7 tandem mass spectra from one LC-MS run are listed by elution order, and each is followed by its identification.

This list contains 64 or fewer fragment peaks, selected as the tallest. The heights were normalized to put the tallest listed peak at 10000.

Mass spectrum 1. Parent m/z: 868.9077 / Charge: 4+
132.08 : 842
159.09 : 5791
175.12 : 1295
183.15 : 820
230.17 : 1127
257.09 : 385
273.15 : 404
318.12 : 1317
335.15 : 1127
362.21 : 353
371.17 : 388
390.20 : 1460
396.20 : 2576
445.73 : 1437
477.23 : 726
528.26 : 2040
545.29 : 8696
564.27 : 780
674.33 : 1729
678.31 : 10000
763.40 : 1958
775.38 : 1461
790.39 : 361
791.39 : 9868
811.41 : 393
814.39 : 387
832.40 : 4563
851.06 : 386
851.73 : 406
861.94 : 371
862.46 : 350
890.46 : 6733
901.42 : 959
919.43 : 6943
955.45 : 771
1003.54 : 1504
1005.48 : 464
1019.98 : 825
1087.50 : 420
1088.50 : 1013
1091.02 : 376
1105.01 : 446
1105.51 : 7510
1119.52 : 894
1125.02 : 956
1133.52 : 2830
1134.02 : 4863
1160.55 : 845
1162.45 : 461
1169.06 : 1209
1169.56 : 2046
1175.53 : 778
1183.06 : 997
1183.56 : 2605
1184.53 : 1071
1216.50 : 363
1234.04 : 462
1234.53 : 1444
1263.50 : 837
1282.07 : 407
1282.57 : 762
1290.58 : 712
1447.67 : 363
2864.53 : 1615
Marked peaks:
ion	m/z
y1 +R	175.12
y2 +C[Carbamidomethyl]	335.15
y4 +PI	545.29
y4 2+	273.15
y5 +E	674.33
y6 +T	775.38
y7 +G	832.40
y8 +S	919.43
y9 +W	1105.51
y22 2+	1234.04
y23 2+ +L	1290.58
b1 +[TMT6plex]-C[Carbamidomethyl]	390.20
b2 +S	477.23
b3 +S	564.27
b4 +N	678.31
b5 +L	791.39
b6 +V	890.46
b7 +L	1003.54
b15 2+	955.45
b18 2+ +QGN	1105.01
b19 2+ +G	1133.52
b20 2+ +V	1183.06
y2-NH3	318.12
y4-NH3	528.26
y7-H2O	814.39
y8-H2O	901.42
y9-H2O	1087.50
y23-NH3 2+	1282.07
b19-NH3 2+	1125.02
a1	362.21
a5	763.40
a6	862.46
int(PIC[Carbamidomethyl])	371.17
immonium W	159.09
cleaved tag	230.17
y9-H2O isotope	1088.50
b19 2+ isotope	1134.02
b20 2+ isotope	1183.56
y22 2+ isotope	1234.53
y23-NH3 2+ isotope	1282.57
Call: [TMT6plex]-C[Carbamidomethyl]SSNLVLTGSSEREC[Carbamidomethyl]QGNGVWSGTEPIC[Carbamidomethyl]R picked at isotope +3
Estimated confidence: 98%
Not ruled out: none close
Elemental formula: C138[13C]4H230N43[15N]O51S3; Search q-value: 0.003; Precursor neutral mass: 3471.602 Da (M+3 peak); Residues the ladder does not order: T8-C15, Q16-N18, P26-I27

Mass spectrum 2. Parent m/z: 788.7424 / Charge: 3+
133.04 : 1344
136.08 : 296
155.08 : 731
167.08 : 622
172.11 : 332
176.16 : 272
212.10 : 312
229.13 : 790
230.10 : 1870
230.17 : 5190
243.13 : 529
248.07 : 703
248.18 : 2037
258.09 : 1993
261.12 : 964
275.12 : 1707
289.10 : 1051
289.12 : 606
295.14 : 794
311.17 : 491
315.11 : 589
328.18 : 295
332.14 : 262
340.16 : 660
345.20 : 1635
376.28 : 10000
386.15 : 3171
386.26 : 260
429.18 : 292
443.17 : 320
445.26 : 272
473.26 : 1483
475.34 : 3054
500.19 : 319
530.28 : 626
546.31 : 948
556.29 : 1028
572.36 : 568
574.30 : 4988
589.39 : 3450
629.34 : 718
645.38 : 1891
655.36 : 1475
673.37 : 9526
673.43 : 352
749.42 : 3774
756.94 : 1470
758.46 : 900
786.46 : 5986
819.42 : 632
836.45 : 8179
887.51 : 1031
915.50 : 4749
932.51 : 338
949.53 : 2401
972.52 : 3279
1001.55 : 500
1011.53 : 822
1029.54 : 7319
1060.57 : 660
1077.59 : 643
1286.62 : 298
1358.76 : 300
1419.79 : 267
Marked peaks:
ion	m/z
y1 +K[TMT6plex]	376.28
y2 +V	475.34
y3 +N	589.39
y4 +C[Carbamidomethyl]	749.42
y5 +S	836.45
y6 +L	949.53
y7 +Q	1077.59
b1 +[TMT6plex]-D	345.20
b2 +Q	473.26
b3 +T	574.30
b4 +V	673.37
b5 +L	786.46
b6 +E	915.50
b7 +G	972.52
b8 +G	1029.54
b10 +PC[Carbamidomethyl]	1286.62
y3-NH3	572.36
y5-NH3	819.42
y6-NH3	932.51
y7-NH3	1060.57
b3-H2O	556.29
b4-H2O	655.36
b8-H2O	1011.53
a2	445.26
a3	546.31
a4	645.38
a5	758.46
a6	887.51
a8	1001.55
int(GP)	155.08
int(GGP)	212.10
int(PC[Carbamidomethyl]-CO)	230.10
int(LE)	243.13
int(SC[Carbamidomethyl])	248.07
int(PC[Carbamidomethyl])	258.09
int(C[Carbamidomethyl]Q)	289.10
int(GPC[Carbamidomethyl])	315.11
int(PC[Carbamidomethyl]Q)	386.15
int(GPC[Carbamidomethyl]Q)	443.17
immonium C(cam)	133.04
cleaved tag	230.17
Call: [TMT6plex]-DQTVLEGGPC[Carbamidomethyl]QLSC[Carbamidomethyl]NVK[TMT6plex] picked at isotope +1
Estimated confidence: 99%
Not ruled out: none close
Elemental formula: C93[13C]8H169N25[15N]2O33S2; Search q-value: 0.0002; Precursor neutral mass: 2363.205 Da (M+1 peak); Residues the ladder does not order: P9-C10

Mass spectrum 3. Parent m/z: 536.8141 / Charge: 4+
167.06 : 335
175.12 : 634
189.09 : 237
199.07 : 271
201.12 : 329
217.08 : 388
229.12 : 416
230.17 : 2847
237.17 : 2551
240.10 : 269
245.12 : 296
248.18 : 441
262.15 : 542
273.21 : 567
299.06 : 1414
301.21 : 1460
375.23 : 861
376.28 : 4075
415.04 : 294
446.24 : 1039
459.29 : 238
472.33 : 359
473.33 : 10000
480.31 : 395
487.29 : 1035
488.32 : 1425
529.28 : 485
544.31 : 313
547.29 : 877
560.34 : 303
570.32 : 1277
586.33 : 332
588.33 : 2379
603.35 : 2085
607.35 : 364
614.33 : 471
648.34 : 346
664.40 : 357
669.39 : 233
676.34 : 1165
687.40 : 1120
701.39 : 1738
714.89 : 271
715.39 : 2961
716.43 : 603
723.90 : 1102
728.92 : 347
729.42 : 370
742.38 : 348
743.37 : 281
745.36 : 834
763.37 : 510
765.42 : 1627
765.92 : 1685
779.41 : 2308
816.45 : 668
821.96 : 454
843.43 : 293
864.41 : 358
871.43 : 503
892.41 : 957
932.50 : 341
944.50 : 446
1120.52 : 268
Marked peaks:
ion	m/z
y1 +K[TMT6plex]	376.28
y2 +P	473.33
y2 2+	237.17
y9 2+	664.40
y10 2+ +E	728.92
b1 +[TMT6plex]-A	301.21
b2 +W	487.29
b3 +T	588.33
b4 +V	687.40
b5 +E	816.45
b6 +Q	944.50
b8 2+ +LR	607.35
b10 2+ +SE	715.39
b11 2+ +Q	779.41
b3-H2O	570.32
b4-H2O	669.39
a1	273.21
a2	459.29
a3	560.34
int(SE-CO)	189.09
int(SE-H2O)	199.07
int(TV)	201.12
int(SE)	217.08
int(VE)	229.12
cleaved tag	230.17
y10 2+ isotope	729.42
Call: [TMT6plex]-AWTVEQLRSEQLPK[TMT6plex] picked at isotope +1
Estimated confidence: 99%
Not ruled out: none close
Elemental formula: C91[13C]8H161N23[15N]2O27; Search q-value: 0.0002; Precursor neutral mass: 2143.227 Da (M+1 peak); Residues the ladder does not order: L7-R8, S9-E10

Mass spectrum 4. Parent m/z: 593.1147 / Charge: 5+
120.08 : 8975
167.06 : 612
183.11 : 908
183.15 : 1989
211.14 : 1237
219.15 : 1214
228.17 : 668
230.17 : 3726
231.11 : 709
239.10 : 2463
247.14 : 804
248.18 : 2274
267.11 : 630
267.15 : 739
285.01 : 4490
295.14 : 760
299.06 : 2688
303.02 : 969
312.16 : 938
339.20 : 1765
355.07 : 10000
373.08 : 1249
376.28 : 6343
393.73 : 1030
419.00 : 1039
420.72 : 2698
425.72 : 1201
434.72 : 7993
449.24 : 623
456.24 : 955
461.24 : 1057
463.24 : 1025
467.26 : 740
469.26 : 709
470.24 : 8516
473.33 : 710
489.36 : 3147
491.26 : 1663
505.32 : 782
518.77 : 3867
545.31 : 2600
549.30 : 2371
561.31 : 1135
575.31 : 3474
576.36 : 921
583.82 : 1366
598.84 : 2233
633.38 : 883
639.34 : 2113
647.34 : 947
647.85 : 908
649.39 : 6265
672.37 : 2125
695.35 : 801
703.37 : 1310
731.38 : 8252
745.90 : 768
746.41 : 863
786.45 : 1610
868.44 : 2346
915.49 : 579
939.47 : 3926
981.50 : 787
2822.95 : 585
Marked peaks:
ion	m/z
y1 +K[TMT6plex]	376.28
y2 +L	489.36
y3 +C[Carbamidomethyl]	649.39
y4 +H	786.45
y4 2+	393.73
y5 +E	915.49
b3 +[TMT6plex]-SLD	545.31
b5 +AD	731.38
b6 +H	868.44
b6 2+	434.72
b7 +A	939.47
b7 2+	470.24
b8 2+ +P	518.77
b9 2+ +L	575.31
b10 2+ +Q	639.34
b11 2+ +Q	703.37
y5-H2O 2+	449.24
b6-H2O 2+	425.72
b7-H2O 2+	461.24
int(PL-CO)	183.15
int(PL)	211.14
int(FV-CO)	219.15
int(FV)	247.14
int(EH)	267.11
int(FF-CO)	267.15
int(FF)	295.14
int(PLQ)	339.20
int(PLQQ)	467.26
immonium F	120.08
cleaved tag	230.17
Call: [TMT6plex]-SLDADHAPLQQFFVVM[Oxidation]EHC[Carbamidomethyl]LK[TMT6plex] picked at isotope +2
Estimated confidence: 90%
Not ruled out: none close
Elemental formula: C127[13C]8H209N31[15N]2O37S2; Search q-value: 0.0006; Precursor neutral mass: 2960.537 Da (M+2 peak); Residues the ladder does not order: S1-D3, A4-D5, F12-M16

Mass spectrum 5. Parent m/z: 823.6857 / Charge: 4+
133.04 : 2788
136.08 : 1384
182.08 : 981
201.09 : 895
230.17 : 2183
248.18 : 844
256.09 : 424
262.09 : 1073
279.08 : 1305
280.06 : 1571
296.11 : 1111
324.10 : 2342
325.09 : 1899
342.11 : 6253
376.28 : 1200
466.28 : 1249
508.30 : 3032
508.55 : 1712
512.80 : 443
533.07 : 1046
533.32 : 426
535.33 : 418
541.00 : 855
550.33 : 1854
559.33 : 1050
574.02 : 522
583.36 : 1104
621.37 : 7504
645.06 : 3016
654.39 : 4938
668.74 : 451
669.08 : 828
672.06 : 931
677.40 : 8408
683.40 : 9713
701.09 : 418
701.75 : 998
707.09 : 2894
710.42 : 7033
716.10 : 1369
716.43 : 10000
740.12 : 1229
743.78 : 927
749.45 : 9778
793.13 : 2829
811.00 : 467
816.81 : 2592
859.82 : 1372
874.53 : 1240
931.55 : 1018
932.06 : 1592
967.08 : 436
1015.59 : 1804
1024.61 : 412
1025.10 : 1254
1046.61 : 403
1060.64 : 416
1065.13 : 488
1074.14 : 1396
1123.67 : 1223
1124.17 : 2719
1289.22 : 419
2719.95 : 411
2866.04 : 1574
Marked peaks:
ion	m/z
y1 +Y	182.08
y2 +C[Carbamidomethyl]	342.11
b3 +[TMT6plex]-TID	559.33
b11 3+	550.33
b12 2+ +V	874.53
b12 3+	583.36
b13 2+ +N	931.55
b13 3+	621.37
b14 3+ +V	654.39
b15 2+ +S	1024.61
b15 3+	683.40
b16 2+ +V	1074.14
b16 3+	716.43
b17 2+ +V	1123.67
b17 3+	749.45
b18 3+ +M	793.13
b19 3+ +A	816.81
b20 2+ +E	1289.22
b20 3+	859.82
y2-H2O	324.10
b15-H2O 2+	1015.59
b16-H2O 2+	1065.13
int(AE)	201.09
int(TC[Carbamidomethyl])	262.09
immonium C(cam)	133.04
immonium Y	136.08
cleaved tag	230.17
b13 2+ isotope	932.06
b15 2+ isotope	1025.10
b17 2+ isotope	1124.17
Call: [TMT6plex]-TIDRLAGK[TMT6plex]PTHVNVSVVMAEVDGTC[Carbamidomethyl]Y picked at isotope +1
Estimated confidence: 99%
Not ruled out: none close
Elemental formula: C137[13C]8H238N36[15N]2O44S2; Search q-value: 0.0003; Precursor neutral mass: 3290.714 Da (M+1 peak); Residues the ladder does not order: T1-D3, R4-H11, V21-T24

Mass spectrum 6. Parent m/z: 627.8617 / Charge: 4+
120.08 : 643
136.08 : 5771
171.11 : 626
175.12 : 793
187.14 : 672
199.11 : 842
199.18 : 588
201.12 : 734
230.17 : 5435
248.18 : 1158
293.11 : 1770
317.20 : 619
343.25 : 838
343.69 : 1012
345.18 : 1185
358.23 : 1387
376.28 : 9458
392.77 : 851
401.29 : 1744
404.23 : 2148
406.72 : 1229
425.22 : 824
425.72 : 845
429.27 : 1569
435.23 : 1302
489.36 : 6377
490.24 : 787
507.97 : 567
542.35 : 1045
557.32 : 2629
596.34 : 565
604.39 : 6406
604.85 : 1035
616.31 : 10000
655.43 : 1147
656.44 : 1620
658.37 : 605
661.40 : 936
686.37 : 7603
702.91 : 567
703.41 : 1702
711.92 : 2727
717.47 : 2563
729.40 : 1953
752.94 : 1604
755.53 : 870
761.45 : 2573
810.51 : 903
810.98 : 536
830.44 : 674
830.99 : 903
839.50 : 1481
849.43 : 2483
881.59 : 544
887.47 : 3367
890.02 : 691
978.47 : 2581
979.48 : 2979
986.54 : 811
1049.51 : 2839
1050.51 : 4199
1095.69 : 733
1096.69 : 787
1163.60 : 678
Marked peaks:
ion	m/z
y1 +K[TMT6plex]	376.28
y4 2+ +LRR	401.29
y7 2+ +YED	604.85
y8 2+ +I	661.40
y9 2+ +T	711.92
y10 2+ +V	761.45
y10 3+	507.97
y11 2+ +V	810.98
y12 2+ +G	839.50
y13 2+ +T	890.02
b1 +[TMT6plex]-S	317.20
b2 +S	404.23
b4 +PD	616.31
b5 +L	729.40
b6 +T	830.44
b7 +G	887.47
b8 +V	986.54
y4-NH3 2+	392.77
y7-NH3 2+	596.34
y9-H2O 2+	702.91
y9-NH3 2+	703.41
y10-NH3 2+	752.94
y12-NH3 2+	830.99
int(VT)	201.12
int(YE)	293.11
immonium Y	136.08
cleaved tag	230.17
Call: [TMT6plex]-SSPDLTGVVTIYEDLRRK[TMT6plex] picked at isotope +1
Estimated confidence: 99%
Not ruled out: none close
Elemental formula: C105[13C]8H189N27[15N]2O34; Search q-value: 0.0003; Precursor neutral mass: 2507.418 Da (M+1 peak); Residues the ladder does not order: P3-D4, Y12-D14, L15-R17

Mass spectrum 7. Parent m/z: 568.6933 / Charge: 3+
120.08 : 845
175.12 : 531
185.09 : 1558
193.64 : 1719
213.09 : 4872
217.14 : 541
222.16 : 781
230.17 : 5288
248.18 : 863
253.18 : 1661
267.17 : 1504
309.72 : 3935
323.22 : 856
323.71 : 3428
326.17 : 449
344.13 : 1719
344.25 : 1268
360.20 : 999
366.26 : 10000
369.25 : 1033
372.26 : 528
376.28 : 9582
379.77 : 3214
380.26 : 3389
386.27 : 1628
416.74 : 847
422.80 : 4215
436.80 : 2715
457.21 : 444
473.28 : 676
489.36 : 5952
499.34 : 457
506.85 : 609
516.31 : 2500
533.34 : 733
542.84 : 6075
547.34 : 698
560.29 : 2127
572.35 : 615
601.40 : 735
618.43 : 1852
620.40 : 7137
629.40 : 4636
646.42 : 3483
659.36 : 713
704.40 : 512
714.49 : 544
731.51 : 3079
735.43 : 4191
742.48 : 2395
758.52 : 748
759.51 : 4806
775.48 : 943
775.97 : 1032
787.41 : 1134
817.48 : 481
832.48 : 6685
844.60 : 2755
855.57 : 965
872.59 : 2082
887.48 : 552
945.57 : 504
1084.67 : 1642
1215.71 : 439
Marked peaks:
ion	m/z
y1 +K[TMT6plex]	376.28
y2 +L	489.36
y3 +M	620.40
y4 +D	735.43
y5 +P	832.48
y5 2+	416.74
y6 +L	945.57
y6 2+	473.28
b1 +[TMT6plex]-R	386.27
b1 2+	193.64
b2 +F	533.34
b2 2+	267.17
b3 +L	646.42
b3 2+	323.71
b4 +I	759.51
b4 2+	380.26
b5 +L	872.59
b5 2+	436.80
b7 +PD	1084.67
b7 2+	542.84
b8 +M	1215.71
b2-NH3	516.31
b3-NH3	629.40
b4-NH3	742.48
b5-NH3	855.57
a3	618.43
a4	731.51
a5	844.60
int(PD-CO)	185.09
int(PD)	213.09
int(LPD)	326.17
int(PDM)	344.13
int(LPDM)	457.21
immonium F	120.08
cleaved tag	230.17
Call: [TMT6plex]-RFLILPDMLK[TMT6plex]
Estimated confidence: 99%
Not ruled out: none close
Elemental formula: C75[13C]8H140N16[15N]2O17S; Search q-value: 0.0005; Precursor neutral mass: 1703.058 Da; Residues the ladder does not order: none

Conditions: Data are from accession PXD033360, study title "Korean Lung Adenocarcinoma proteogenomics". Source species: Homo sapiens. Conditions of this sample: material: lung tissue; clinical group: never-smoker lung adenocarcinoma without EGFR or ALK alteration; extract: tryptic peptides, high-pH reversed-phase fraction, global proteome; fraction: 8. Enzyme used for proteolysis: trypsin. Fragmentation: HCD; instrument: Q Exactive.